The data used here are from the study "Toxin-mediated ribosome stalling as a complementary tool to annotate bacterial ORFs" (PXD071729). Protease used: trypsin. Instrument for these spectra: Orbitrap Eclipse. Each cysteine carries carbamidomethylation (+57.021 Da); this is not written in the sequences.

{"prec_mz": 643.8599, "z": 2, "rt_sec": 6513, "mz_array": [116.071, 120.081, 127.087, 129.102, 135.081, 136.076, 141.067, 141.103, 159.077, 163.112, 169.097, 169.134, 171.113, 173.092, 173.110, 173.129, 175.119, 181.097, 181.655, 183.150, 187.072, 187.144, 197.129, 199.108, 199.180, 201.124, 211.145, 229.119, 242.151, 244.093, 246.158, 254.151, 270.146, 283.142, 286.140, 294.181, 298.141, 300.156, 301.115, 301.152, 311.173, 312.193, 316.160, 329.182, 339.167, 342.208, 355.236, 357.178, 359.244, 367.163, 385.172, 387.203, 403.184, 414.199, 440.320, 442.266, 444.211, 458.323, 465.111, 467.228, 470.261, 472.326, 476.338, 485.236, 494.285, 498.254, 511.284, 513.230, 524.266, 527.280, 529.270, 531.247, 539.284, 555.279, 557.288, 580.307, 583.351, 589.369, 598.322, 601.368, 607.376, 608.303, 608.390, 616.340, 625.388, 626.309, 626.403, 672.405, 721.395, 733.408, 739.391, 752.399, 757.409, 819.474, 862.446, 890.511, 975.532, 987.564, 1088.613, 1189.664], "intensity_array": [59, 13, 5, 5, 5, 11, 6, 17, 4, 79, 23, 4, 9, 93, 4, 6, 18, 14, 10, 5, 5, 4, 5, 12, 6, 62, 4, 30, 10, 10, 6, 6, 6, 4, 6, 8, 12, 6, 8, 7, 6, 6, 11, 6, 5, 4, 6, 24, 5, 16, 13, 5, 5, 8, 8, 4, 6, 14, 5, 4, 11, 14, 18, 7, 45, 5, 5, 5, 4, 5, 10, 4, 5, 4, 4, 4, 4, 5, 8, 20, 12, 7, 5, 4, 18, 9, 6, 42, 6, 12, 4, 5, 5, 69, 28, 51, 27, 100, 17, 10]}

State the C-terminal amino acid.
Arginine, R.

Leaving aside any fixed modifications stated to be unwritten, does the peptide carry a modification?
No modifications to list.

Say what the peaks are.
175.12: y1
246.16: y2
359.24: y3
472.33: y4
601.37: y5
672.41: y6
819.47: y7
890.51: y8
987.56: y9
494.29: y9²⁺
187.07: b2
300.16: b3
159.08: a2
387.20: internal PAFA
120.08: imm. F

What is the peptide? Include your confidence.
ADLPAFAELLAR, probability 99%

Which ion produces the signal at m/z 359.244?
m/z: 359.244 | Ion: y3 | Description: the last 3 residues (LAR), charge 1+

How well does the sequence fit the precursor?
Theoretical m/z = 643.8588, thus error = +1.7 ppm.